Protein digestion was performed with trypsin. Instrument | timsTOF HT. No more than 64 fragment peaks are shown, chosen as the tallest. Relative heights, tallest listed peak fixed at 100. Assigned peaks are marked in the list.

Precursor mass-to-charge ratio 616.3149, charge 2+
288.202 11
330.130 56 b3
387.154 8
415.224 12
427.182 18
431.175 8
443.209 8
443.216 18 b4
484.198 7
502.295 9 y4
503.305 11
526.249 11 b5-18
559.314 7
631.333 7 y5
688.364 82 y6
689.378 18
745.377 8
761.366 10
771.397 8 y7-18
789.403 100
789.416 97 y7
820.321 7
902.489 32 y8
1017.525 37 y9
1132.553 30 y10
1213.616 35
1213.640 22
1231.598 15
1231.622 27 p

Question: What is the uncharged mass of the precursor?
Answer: By the relation M = (m/z − 1.00728) × 2, M is 1230.615 Da.

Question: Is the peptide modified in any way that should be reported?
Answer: No.

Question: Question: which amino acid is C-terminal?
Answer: It is arginine (R).

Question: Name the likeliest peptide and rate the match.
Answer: VDDLTGEVEVR (confidence 99%)

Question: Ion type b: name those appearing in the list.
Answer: b3 and b4.